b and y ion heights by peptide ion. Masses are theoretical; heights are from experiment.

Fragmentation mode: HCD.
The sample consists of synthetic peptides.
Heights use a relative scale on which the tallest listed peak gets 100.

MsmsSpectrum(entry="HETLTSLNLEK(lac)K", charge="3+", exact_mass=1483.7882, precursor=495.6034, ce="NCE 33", mz_array=[147.113, 267.109, 291.648, 295.181, 347.229, 352.203, 368.156, 476.271, 481.241, 505.269, 582.288, 589.356, 669.320, 674.372, 703.398, 782.404, 816.483, 896.447, 903.515], intensity_array=[41, 64, 2, 4, 100, 2, 47, 54, 39, 3, 16, 55, 43, 2, 92, 9, 8, 15, 9], ann=["y1", "b2", "b5++", "y4++", "y2", "y5++", "b3", "y3", "b4", "b9++", "b5", "y4", "b6", "y11++", "y5", "b7", "y6", "b8", "y7"])

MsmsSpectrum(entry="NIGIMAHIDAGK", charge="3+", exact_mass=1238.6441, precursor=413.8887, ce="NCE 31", mz_array=[138.089, 147.113, 204.134, 228.134, 275.171, 320.674, 356.193, 390.198, 421.713, 483.247, 503.282, 506.766, 563.308, 640.341, 711.378, 842.419], intensity_array=[6, 81, 19, 28, 43, 16, 16, 23, 63, 5, 34, 100, 8, 13, 43, 22], ann=["y3++", "y1", "y2", "b2", "y3", "y6++", "y7++", "y4", "y8++", "b9++", "y5", "y10++", "y11++", "y6", "y7", "y8"])

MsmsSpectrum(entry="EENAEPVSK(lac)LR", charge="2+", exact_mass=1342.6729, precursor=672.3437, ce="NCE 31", mz_array=[175.119, 259.092, 288.203, 373.135, 386.240, 444.173, 488.319, 573.215, 575.351, 585.288, 607.822, 670.268, 674.420, 771.472, 856.368, 900.515, 971.552, 1085.595, 1169.568], intensity_array=[17, 8, 4, 9, 6, 10, 3, 2, 10, 1, 1, 1, 2, 100, 1, 17, 8, 6, 1], ann=["y1", "b2", "y2", "b3", "y6++", "b4", "y3", "b5", "y4", "b10++", "y10++", "b6", "y5", "y6", "b8", "y7", "y8", "y9", "b10"])

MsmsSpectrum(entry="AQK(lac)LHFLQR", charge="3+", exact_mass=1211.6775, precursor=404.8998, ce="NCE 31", mz_array=[175.119, 200.103, 303.178, 350.698, 400.219, 407.240, 416.262, 507.298, 513.303, 563.330, 571.327, 650.362, 700.389, 813.473, 1013.589], intensity_array=[100, 9, 19, 19, 3, 8, 11, 24, 3, 45, 1, 1, 17, 7, 1], ann=["y1", "b2", "y2", "y5++", "b3", "y6++", "y3", "y7++", "b4", "y4", "y8++", "b5", "y5", "y6", "y7"])

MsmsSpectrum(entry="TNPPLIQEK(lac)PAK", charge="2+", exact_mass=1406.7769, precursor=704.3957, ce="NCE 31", mz_array=[147.113, 216.098, 218.150, 313.151, 315.203, 515.319, 523.287, 548.324, 596.850, 644.361, 764.430, 772.420, 885.504, 998.588, 1095.641, 1192.694], intensity_array=[5, 16, 2, 2, 9, 6, 1, 11, 100, 2, 1, 5, 6, 2, 10, 8], ann=["y1", "b2", "y2", "b3", "y3", "y4", "b5", "y9++", "y10++", "y5", "b7", "y6", "y7", "y8", "y9", "y10"])